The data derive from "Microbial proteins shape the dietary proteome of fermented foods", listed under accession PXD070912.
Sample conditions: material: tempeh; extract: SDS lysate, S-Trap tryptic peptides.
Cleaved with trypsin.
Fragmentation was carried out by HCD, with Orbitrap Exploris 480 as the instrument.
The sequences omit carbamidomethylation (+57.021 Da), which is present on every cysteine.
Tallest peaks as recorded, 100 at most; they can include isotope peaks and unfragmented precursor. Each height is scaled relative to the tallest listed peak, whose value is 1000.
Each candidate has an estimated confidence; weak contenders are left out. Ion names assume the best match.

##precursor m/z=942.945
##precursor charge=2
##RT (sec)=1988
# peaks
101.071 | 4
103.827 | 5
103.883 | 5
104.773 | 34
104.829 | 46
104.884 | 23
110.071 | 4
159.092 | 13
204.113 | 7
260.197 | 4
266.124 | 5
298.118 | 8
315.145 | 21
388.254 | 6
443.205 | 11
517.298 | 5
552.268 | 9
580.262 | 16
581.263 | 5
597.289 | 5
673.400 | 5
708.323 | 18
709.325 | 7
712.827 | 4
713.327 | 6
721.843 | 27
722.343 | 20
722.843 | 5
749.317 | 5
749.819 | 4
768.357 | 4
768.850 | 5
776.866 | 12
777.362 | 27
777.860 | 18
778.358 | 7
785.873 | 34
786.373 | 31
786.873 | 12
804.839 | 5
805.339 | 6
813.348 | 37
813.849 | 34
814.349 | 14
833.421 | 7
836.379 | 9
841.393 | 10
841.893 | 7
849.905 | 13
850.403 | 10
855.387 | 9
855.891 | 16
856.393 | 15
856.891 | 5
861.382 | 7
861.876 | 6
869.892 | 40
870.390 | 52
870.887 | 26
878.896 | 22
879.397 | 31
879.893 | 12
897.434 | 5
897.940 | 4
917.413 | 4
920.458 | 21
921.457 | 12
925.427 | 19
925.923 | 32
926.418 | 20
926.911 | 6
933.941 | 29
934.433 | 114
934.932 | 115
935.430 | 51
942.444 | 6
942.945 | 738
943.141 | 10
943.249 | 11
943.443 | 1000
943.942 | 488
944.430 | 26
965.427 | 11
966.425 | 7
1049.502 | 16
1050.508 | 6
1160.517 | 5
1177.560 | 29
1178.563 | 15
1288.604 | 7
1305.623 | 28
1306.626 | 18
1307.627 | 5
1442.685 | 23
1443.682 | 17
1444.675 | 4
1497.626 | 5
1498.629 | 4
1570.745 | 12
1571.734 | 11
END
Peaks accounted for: 101.071 (imm Q) | 110.071 (imm H) | 159.092 (imm W) | 260.197 (y2+) | 266.124 (int(QH)) | 298.118 (b2-NH3+) | 315.145 (b2+) | 388.254 (y3+) | 443.205 (b3+) | 517.298 (y4+) | 552.268 (a4+) | 580.262 (b4+) | 581.263 (b4+ 13C) | 673.400 (y5+) | 708.323 (b5+) | 709.325 (b5+ 13C) | 713.327 (y11-NH3++) | 721.843 (y11++) | 722.343 (y11++ 13C) | 722.843 (y11++ 13C2) | 749.317 (b11++) | 749.819 (b11++ 13C) | 776.866 (y12-H2O++) | 777.362 (y12-NH3++) | 777.860 (y12-NH3++ 13C) | 778.358 (y12-NH3++ 13C2) | 785.873 (y12++) | 786.373 (y12++ 13C) | 786.873 (y12++ 13C2) | 804.839 (b12-NH3++) | 805.339 (b12-NH3++ 13C) | 813.348 (b12++) | 813.849 (b12++ 13C) | 814.349 (b12++ 13C2) | 833.421 (y6+) | 836.379 (b6+) | 841.393 (y13-NH3++) | 841.893 (y13-NH3++ 13C) | 849.905 (y13++) | 850.403 (y13++ 13C) | 861.382 (b13-NH3++) | 861.876 (b13-NH3++ 13C) | 869.892 (b13++) | 870.390 (b13++ 13C) | 870.887 (b13++ 13C2) | 920.458 (y7+) | 921.457 (y7+ 13C) | 933.941 (precursor-H2O++) | 934.433 (precursor-NH3++) | 934.932 (precursor-NH3++ 13C) | 935.430 (precursor-NH3++ 13C2) | 942.945 (precursor++) | 943.443 (precursor++ 13C) | 943.942 (precursor++ 13C2) | 965.427 (b7+) | 966.425 (b7+ 13C) | 1049.502 (y8+) | 1050.508 (y8+ 13C) | 1177.560 (y9+) | 1178.563 (y9+ 13C) | 1288.604 (y10-NH3+) | 1305.623 (y10+) | 1306.626 (y10+ 13C) | 1307.627 (y10+ 13C2) | 1442.685 (y11+) | 1443.682 (y11+ 13C) | 1444.675 (y11+ 13C2) | 1497.626 (b11+) | 1498.629 (b11+ 13C) | 1570.745 (y12+)
Candidate peptides: {"WQQHQQESCREQLK": "99%"}
Modifications: only the fixed ones
Elemental formula: C78H121N27O26S
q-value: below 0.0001
Observed mass: 1883.875 Da
Residues whose order the peaks leave open: none